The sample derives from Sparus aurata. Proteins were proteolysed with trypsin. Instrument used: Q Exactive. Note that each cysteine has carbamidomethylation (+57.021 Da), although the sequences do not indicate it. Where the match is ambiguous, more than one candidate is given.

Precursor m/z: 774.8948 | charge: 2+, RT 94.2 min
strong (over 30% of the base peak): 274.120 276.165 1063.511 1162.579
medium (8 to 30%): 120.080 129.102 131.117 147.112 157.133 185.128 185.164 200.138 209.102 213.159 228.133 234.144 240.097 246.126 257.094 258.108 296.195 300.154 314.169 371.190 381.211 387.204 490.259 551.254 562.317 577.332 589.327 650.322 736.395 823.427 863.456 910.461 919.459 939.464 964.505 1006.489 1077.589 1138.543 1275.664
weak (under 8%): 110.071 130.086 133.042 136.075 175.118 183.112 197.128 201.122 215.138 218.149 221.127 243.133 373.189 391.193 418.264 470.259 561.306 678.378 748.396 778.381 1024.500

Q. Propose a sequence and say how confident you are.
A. ICIVGSGNWGSSIAK (99%)

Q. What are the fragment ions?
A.
274.120  b2
1063.511  y11
1162.579  y12
387.204  b3
246.126  a2
1275.664  y13
200.138  y2-H2O
562.317  y6
129.102  y1-H2O
1006.489  y10
147.112  y1
919.459  y9
748.396  y7
218.149  y2
201.122  y2-NH3
373.189  internal CIV
418.264  y4
130.086  y1-NH3
133.042  imm C(cam)

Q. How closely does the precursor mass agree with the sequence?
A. m/z calculated: 774.8956. Resulting error: -1.0 ppm.

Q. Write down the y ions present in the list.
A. y1, y2, y4, y6, y7, y9, y10, y11, y12 and y13.

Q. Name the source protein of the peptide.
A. Glycerol-3-phosphate dehydrogenase [NAD(+)] (LOC115577296, A0A671WUQ5), residues 79 to 93.